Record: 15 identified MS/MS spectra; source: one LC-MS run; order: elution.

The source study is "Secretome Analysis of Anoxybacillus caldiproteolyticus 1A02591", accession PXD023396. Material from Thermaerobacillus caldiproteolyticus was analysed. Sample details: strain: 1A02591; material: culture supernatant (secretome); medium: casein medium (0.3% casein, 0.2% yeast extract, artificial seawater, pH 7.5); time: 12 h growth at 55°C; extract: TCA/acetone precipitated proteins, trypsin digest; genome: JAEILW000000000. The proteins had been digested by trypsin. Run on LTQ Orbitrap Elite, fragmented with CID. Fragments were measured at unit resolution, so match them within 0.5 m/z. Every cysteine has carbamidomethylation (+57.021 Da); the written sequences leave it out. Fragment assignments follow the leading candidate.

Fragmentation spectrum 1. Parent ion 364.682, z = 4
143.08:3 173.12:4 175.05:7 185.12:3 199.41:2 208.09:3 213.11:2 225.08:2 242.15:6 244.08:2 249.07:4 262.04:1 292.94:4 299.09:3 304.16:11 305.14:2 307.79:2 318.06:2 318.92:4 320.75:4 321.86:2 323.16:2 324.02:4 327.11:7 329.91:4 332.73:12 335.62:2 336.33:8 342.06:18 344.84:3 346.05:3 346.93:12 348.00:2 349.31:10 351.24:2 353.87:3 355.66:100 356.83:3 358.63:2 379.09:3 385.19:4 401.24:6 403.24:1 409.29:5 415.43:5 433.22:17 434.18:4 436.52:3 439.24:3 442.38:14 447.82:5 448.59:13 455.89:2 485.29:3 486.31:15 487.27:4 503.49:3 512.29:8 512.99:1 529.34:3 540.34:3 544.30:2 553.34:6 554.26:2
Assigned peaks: 175.05: y1, 304.16: y2, 433.22: y3, 448.59: y11(3+), 512.29: b9(2+), 342.06: b3 or b9(3+), 434.18: y3 isotope
Possible identities: {"IVEHKDATEEER": "95%"}
Modifications: none
Share of listed intensity explained: 19%
Protein's organism: Thermaerobacillus caldiproteolyticus
Residues whose order the peaks leave open: V2-E9

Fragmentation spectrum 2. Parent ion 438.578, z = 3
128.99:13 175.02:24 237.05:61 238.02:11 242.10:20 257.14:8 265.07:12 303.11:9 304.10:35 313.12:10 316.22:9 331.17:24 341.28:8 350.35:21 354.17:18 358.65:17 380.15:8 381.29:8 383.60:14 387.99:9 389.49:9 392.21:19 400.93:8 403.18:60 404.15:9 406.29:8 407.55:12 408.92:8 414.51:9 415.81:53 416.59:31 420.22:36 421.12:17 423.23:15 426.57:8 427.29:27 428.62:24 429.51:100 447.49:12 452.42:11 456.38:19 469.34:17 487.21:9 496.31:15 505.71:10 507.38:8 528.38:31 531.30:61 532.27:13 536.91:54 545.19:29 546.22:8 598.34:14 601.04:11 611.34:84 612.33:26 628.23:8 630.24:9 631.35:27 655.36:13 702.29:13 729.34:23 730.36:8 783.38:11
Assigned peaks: 175.02: y1, 304.10: y2, 403.18: y3, 531.30: y4, 358.65: y6(2+), 423.23: y7(2+), 487.21: y8(2+), 536.91: y9(2+), 601.04: y10(2+), 400.93: y10(3+), 242.10: b2, 341.28: b3, 469.34: b4, 598.34: b5, 655.36: b6, 783.38: b7, 392.21: b7(2+), 456.38: b8(2+), 505.71: b9(2+), 404.15: y3 isotope, 532.27: y4 isotope
Possible identities: {"LKVQEGQQVER": "99%"}
Modifications: none
Share of listed intensity explained: 33%
Protein's organism: Thermaerobacillus caldiproteolyticus
Residues whose order the peaks leave open: none

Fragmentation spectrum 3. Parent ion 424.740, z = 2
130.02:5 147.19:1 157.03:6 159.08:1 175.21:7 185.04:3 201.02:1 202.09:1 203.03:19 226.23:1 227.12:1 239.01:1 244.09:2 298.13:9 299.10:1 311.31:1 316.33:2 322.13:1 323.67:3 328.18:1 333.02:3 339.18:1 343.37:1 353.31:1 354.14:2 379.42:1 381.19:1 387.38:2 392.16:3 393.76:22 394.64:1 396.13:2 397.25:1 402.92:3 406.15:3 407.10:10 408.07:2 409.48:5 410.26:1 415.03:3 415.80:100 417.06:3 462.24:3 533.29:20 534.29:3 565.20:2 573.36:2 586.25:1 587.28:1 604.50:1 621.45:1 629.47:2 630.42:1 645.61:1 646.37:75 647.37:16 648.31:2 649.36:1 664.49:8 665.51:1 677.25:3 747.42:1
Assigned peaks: 462.24: y4, 533.29: y5, 646.37: y6, 323.67: y6(2+), 203.03: b2, 130.02: y1-17, 185.04: b2-18, 298.13: b3-18, 175.21: a2, 415.80: p-18(2+), 534.29: y5 isotope, 647.37: y6 isotope
Possible identities: {"TTIAEVSK": "99%"}
Modifications: none
Share of listed intensity explained: 68%
Protein's organism: Thermaerobacillus caldiproteolyticus
Residues whose order the peaks leave open: E5-K8

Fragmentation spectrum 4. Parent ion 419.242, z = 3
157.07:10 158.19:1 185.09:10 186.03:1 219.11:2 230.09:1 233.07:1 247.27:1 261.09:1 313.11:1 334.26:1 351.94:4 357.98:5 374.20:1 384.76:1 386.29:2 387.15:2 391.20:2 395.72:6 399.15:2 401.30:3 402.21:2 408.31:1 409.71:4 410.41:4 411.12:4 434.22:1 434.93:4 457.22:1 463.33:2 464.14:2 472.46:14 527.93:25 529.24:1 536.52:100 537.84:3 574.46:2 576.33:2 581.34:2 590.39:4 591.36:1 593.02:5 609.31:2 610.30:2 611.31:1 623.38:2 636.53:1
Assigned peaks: 472.46: y8(2+), 536.52: y9(2+), 593.02: y10(2+), 185.09: b2, 157.07: a2 or b3(2+)
Possible identities: {"ALQQLGVENRK": "99%"}
Modifications: none
Share of listed intensity explained: 55%
Protein's organism: Thermaerobacillus caldiproteolyticus
Residues whose order the peaks leave open: Q4-K11

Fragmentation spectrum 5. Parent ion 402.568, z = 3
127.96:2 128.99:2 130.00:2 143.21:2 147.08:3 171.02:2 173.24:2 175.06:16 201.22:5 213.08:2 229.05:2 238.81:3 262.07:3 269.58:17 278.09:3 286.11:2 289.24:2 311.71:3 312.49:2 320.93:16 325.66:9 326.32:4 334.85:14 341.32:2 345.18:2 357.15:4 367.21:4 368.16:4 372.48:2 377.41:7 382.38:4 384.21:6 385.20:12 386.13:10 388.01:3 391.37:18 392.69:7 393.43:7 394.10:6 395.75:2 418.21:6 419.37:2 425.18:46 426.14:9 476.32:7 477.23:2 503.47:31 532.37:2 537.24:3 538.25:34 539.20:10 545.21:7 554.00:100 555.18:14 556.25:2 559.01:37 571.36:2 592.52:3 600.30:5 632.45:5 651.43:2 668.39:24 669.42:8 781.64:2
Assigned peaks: 147.08: y1, 262.07: y2, 425.18: y3, 538.25: y4, 503.47: y8(2+), 554.00: y9(2+), 201.22: b2, 357.15: b3, 668.39: b6, 334.85: b6(2+), 391.37: b7(2+), 325.66: b6-18(2+), 426.14: y3 isotope, 539.20: y4 isotope, 669.42: b6 isotope
Possible identities: {"VTRPTLIYDK": "99%"}
Modifications: none
Share of listed intensity explained: 54%
Protein's organism: Thermaerobacillus caldiproteolyticus
Residues whose order the peaks leave open: P4-L6

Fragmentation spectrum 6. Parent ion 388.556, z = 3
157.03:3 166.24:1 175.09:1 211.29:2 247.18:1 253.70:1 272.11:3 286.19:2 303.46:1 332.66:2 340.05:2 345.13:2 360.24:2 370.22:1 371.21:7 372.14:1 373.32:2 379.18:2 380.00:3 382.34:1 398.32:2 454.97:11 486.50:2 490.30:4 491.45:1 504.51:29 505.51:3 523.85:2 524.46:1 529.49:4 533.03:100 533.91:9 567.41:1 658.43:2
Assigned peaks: 272.11: y2, 373.32: y3, 454.97: y8(2+), 504.51: y9(2+), 533.03: y10(2+), 523.85: y10-18(2+)
Possible identities: {"VGVLHGDLTPR": "99%"}
Modifications: none
Share of listed intensity explained: 70%
Protein's organism: Thermaerobacillus caldiproteolyticus
Residues whose order the peaks leave open: L4-L8, P10-R11

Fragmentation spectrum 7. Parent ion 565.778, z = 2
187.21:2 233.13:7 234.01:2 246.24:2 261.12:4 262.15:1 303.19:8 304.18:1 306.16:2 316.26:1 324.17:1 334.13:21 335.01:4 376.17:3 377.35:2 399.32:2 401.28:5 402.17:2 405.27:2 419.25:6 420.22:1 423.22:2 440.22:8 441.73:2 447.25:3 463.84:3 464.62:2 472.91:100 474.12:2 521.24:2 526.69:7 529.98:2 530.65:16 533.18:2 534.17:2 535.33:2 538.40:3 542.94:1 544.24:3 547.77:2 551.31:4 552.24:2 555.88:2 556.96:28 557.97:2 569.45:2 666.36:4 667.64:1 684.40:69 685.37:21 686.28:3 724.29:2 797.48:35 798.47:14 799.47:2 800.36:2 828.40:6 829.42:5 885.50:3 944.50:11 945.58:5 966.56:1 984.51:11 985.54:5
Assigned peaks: 246.24: y2, 303.19: y3, 440.22: y4, 684.40: y6, 797.48: y7, 399.32: y7(2+), 944.50: y8, 472.91: y8(2+), 530.65: y9(2+), 334.13: b3, 447.25: b4, 828.40: b7, 885.50: b8, 984.51: b9, 551.31: y5-18, 666.36: y6-18, 544.24: b5-18, 419.25: a4, 556.96: p-18(2+), 552.24: y5-18 isotope, 685.37: y6 isotope, 798.47: y7 isotope, 945.58: y8 isotope, 985.54: b9 isotope
Possible identities: {"ADFLDEHGVK": "99%"}
Modifications: none
Share of listed intensity explained: 80%
Protein's organism: Thermaerobacillus caldiproteolyticus
Residues whose order the peaks leave open: D5-E6

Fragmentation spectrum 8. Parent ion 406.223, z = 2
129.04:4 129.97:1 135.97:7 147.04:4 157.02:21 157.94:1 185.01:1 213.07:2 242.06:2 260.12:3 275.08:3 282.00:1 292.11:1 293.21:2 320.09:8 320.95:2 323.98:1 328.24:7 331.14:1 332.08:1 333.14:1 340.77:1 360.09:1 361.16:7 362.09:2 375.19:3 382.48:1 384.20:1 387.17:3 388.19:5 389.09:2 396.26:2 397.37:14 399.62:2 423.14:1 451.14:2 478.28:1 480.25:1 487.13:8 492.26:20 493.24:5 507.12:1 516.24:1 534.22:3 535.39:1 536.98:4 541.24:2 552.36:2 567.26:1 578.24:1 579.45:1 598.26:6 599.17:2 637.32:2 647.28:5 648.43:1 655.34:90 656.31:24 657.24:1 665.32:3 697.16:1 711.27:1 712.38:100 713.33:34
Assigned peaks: 147.04: y1, 260.12: y2, 361.16: y3, 492.26: y4, 655.34: y5, 328.24: y5(2+), 712.38: y6, 157.02: b2, 320.09: b3, 451.14: b4, 665.32: b6, 242.06: y2-18, 534.22: b5-18, 647.28: b6-18, 397.37: p-18(2+), 135.97: Y immonium, 362.09: y3 isotope, 493.24: y4 isotope, 535.39: b5-18 isotope, 648.43: b6-18 isotope, 656.31: y5 isotope, 713.33: y6 isotope
Possible identities: {"VGYMTIK": "99%"}
Modifications: none
Share of listed intensity explained: 81%
Protein's organism: Thermaerobacillus caldiproteolyticus
Residues whose order the peaks leave open: none

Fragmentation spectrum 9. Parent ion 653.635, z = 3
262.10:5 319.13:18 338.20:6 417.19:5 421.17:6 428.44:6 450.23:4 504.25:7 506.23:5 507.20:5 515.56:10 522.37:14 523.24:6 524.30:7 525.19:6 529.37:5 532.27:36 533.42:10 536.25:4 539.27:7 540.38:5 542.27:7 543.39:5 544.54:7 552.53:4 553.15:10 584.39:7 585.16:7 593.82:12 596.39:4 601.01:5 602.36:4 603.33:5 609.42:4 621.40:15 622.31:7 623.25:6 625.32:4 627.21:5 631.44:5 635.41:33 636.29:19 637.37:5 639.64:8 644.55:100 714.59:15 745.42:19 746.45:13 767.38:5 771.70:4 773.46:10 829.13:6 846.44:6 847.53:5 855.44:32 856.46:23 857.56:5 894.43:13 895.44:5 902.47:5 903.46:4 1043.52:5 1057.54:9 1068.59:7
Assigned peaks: 417.19: y3, 532.27: y4, 773.46: y6, 902.47: y7, 894.43: b7, 1057.54: b8, 529.37: b8(2+), 593.82: b9(2+), 714.59: b11(2+), 829.13: b13(2+), 895.44: b7 isotope
Possible identities: {"KLCEEYAYEQIDNQR": "90%"}
Modifications: only the fixed ones
Share of listed intensity explained: 18%
Protein's organism: Thermaerobacillus caldiproteolyticus
Residues whose order the peaks leave open: K1-A7, Q10-I11, Q14-R15

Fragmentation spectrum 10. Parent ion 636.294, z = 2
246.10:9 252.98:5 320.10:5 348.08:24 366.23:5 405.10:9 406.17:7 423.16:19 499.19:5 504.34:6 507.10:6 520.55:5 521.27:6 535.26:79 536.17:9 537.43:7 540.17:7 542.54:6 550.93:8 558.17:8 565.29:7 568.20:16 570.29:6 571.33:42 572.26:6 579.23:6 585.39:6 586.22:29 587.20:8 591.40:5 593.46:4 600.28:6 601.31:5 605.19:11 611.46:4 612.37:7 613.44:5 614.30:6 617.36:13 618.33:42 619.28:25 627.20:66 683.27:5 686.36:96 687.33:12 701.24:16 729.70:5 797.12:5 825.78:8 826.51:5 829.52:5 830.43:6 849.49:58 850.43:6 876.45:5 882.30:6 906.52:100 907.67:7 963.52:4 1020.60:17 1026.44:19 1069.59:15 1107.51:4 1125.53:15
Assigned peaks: 246.10: y2, 571.33: y5, 686.36: y6, 849.49: y7, 906.52: y8, 1069.59: y9, 535.26: y9(2+), 366.23: b3, 423.16: b4, 586.22: b5, 701.24: b6, 1026.44: b9, 1125.53: b10, 348.08: b3-18, 405.10: b4-18, 568.20: b5-18, 683.27: b6-18, 1107.51: b10-18, 627.20: p-18(2+), 572.26: y5 isotope, 587.20: b5 isotope, 687.33: y6 isotope, 850.43: y7 isotope, 907.67: y8 isotope
Possible identities: {"DSYGYDPEVVK": "99%"}
Modifications: none
Share of listed intensity explained: 68%
Protein's organism: Thermaerobacillus caldiproteolyticus
Residues whose order the peaks leave open: D1-S2, P7-V9

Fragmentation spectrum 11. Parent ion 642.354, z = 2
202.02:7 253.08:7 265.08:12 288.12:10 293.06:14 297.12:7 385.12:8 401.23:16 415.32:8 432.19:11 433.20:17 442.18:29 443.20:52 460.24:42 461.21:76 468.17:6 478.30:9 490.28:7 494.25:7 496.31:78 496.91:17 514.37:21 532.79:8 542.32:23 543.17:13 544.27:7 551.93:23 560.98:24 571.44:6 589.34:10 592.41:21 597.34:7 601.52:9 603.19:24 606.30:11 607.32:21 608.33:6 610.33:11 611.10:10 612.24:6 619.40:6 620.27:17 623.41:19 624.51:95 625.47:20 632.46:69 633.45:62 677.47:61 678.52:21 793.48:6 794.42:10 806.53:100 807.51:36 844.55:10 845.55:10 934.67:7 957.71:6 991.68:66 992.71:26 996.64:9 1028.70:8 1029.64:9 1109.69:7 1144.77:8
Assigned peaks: 288.12: y2, 401.23: y3, 514.37: y4, 677.47: y5, 806.53: y6, 934.67: y7, 991.68: y8, 560.98: y9(2+), 293.06: b2, 478.30: b4, 607.32: b5, 996.64: b8, 1109.69: b9, 460.24: b4-18, 461.21: b4-17, 589.34: b5-18, 265.08: a2, 496.31: y8(2+) or y4-18, 608.33: b5 isotope, 678.52: y5 isotope, 807.51: y6 isotope, 992.71: y8 isotope
Possible identities: {"YEGKEYLILR": "99%"}
Modifications: none
Share of listed intensity explained: 48%
Protein's organism: Thermaerobacillus caldiproteolyticus
Residues whose order the peaks leave open: none

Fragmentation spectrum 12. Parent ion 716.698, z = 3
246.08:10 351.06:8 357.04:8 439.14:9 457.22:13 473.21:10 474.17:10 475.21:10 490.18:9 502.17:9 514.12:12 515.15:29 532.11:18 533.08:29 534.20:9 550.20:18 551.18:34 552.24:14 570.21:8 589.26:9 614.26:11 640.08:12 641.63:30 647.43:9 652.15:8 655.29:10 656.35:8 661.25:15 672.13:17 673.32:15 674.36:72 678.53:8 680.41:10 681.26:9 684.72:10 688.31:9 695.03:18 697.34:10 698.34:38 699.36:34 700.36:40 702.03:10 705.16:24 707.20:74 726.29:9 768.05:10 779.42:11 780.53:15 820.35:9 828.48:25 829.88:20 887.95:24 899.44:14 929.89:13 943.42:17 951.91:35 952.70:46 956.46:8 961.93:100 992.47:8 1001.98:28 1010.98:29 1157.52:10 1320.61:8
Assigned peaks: 246.08: y2, 490.18: y4, 589.26: y5, 726.29: y6, 956.46: y8, 1157.52: y10, 1320.61: y11, 661.25: y11(2+), 768.05: y13(2+), 655.29: y17(3+), 1010.98: y18(2+), 674.36: y18(3+), 515.15: b5, 614.26: b6, 828.48: b8, 647.43: b12(2+), 780.53: b14(2+), 829.88: b15(2+), 951.91: b17(2+), 570.21: y10-18(2+), 697.34: b7-18, 698.34: b7-17, 992.47: b18-18(2+)
Possible identities: {"KGESLVTIYSNTEHVDEVK": "99%"}
Modifications: none
Share of listed intensity explained: 33%
Protein's organism: Thermaerobacillus caldiproteolyticus
Residues whose order the peaks leave open: E3-L5, T7-I8, S10-N11, D16-E17, V18-K19

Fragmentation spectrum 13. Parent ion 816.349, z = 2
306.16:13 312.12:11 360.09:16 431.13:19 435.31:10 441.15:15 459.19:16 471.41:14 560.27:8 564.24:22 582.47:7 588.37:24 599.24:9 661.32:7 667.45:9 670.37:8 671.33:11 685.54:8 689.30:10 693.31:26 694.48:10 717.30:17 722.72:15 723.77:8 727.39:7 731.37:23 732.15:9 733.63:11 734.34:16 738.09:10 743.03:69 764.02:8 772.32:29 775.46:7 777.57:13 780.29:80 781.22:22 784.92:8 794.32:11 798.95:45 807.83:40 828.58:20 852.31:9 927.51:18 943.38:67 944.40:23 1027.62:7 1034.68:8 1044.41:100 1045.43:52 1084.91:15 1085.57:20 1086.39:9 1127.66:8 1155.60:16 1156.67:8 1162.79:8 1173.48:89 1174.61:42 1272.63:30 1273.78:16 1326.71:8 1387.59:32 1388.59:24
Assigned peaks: 306.16: y2, 435.31: y3, 564.24: y4, 693.31: y5, 780.29: y6, 943.38: y7, 1044.41: y8, 1173.48: y9, 1272.63: y10, 1387.59: y11, 743.03: y12(2+), 360.09: b3, 459.19: b4, 588.37: b5, 689.30: b6, 852.31: b7, 441.15: b4-18, 671.33: b6-18, 560.27: a5, 661.32: a6, 807.83: p-18(2+), 781.22: y6 isotope, 944.40: y7 isotope, 1045.43: y8 isotope, 1174.61: y9 isotope, 1273.78: y10 isotope, 1388.59: y11 isotope
Possible identities: {"FPDVETYSEEEMR": "99%"}
Modifications: none
Share of listed intensity explained: 65%
Protein's organism: Thermaerobacillus caldiproteolyticus
Residues whose order the peaks leave open: M12-R13

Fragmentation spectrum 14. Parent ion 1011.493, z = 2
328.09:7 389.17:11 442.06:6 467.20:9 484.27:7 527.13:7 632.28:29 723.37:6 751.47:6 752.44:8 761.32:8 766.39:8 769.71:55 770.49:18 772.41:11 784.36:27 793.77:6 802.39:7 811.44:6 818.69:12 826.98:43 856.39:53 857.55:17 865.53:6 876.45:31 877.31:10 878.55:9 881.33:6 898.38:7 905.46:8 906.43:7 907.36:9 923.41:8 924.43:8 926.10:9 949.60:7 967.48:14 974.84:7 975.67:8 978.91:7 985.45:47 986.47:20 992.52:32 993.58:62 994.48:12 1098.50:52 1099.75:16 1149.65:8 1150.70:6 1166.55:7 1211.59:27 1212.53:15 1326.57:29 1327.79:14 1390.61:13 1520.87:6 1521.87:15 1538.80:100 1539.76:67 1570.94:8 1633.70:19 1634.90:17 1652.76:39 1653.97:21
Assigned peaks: 389.17: y3, 632.28: y6, 856.39: y8, 985.45: y9, 1098.50: y10, 1211.59: y11, 1326.57: y12, 1538.80: y14, 769.71: y14(2+), 1652.76: y15, 826.98: y15(2+), 876.45: y16(2+), 926.10: y17(2+), 484.27: b5, 811.44: b8, 924.43: b9, 1166.55: b11, 1390.61: b13, 1633.70: b16, 752.44: y7-17, 967.48: y9-18, 467.20: b5-17, 907.36: b9-17, 1149.65: b11-17, 857.55: y8 isotope, 986.47: y9 isotope, 1150.70: b11-17 isotope, 1212.53: y11 isotope, 1539.76: y14 isotope
Possible identities: {"GNVVNPDDIIESHGADTLR": "90%"}
Modifications: none
Share of listed intensity explained: 64%
Protein's organism: Thermaerobacillus caldiproteolyticus
Residues whose order the peaks leave open: G1-N2, P6-D7, S12-H13, G14-D16, T17-R19

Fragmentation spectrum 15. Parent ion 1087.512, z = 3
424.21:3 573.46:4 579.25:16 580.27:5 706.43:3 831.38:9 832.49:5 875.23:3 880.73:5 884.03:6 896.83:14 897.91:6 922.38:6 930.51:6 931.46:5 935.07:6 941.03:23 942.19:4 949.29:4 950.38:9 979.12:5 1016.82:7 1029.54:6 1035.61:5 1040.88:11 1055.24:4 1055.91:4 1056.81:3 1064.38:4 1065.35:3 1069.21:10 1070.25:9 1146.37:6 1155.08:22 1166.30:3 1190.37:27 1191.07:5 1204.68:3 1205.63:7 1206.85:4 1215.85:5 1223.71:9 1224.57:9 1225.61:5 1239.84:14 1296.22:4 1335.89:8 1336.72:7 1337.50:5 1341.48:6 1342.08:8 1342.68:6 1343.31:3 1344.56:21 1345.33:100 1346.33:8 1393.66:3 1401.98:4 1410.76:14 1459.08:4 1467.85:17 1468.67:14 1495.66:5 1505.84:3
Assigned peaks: 579.25: y5, 831.38: y7, 930.51: y8, 1029.54: y9, 1223.71: y11, 884.03: y16(2+), 1190.37: y21(2+), 1239.84: y22(2+), 1296.22: y23(2+), 1344.56: y24(2+), 896.83: y24(3+), 1467.85: y26(2+), 573.46: b6, 1166.30: b22(2+), 1215.85: b23(2+), 1342.08: b25(2+), 1205.63: y11-18, 1335.89: y24-18(2+), 424.21: b5-18, 580.27: y5 isotope, 832.49: y7 isotope, 1224.57: y11 isotope
Possible identities: {"AAALDMPIVAHCEDNTLTNHGVVHDGEFAR": "90%"}
Modifications: only the fixed ones
Share of listed intensity explained: 36%
Protein's organism: Thermaerobacillus caldiproteolyticus
Residues whose order the peaks leave open: A1-L4, D5-M6, A10-D14, N15-N19, H20-G21, H24-D25, G26-R30